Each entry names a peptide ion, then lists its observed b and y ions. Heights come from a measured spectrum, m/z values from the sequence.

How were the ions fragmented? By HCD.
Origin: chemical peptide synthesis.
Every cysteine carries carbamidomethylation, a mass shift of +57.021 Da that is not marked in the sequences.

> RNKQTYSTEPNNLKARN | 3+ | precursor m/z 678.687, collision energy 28
* 360.199: 0.087 = y3+
* 396.212: 0.070 = b6++
* 463.762: 1.000 = y8++
* 488.294: 0.189 = y4+
* 554.773: 0.385 = b9++
* 601.378: 0.060 = y5+
* 622.323: 0.068 = y11++
* 660.321: 0.081 = b11++
* 715.421: 0.066 = y6+
* 717.342: 0.129 = b12++
* 773.884: 0.060 = b13++
* 926.517: 0.681 = y8+
* 1055.559: 0.071 = y9+
* 1108.538: 0.467 = b9+
* 1243.639: 0.066 = y11+

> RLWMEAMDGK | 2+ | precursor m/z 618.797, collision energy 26
* 147.113: 0.143 = y1+
* 204.134: 0.775 = y2+
* 319.161: 0.212 = y3+
* 450.202: 0.062 = y4+
* 456.272: 0.028 = b3+
* 521.239: 0.143 = y5+
* 587.312: 0.101 = b4+
* 716.355: 0.176 = b5+
* 787.392: 0.198 = b6+
* 918.432: 0.254 = b7+
* 1033.459: 1.000 = b8+
* 1090.481: 0.166 = b9+

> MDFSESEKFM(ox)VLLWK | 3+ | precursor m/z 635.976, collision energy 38
* 147.113: 0.773 = y1+
* 247.075: 1.000 = b2+
* 333.192: 0.876 = y2+
* 394.143: 0.079 = b3+
* 446.276: 0.327 = y3+
* 540.817: 0.074 = y8++
* 559.360: 0.125 = y4+
* 605.339: 0.050 = y9++
* 648.855: 0.086 = y10++
* 658.429: 0.106 = y5+
* 756.892: 0.091 = y12++
* 805.464: 0.097 = y6+
* 952.532: 0.160 = y7+
* 1080.627: 0.059 = y8+
* 1296.702: 0.061 = y10+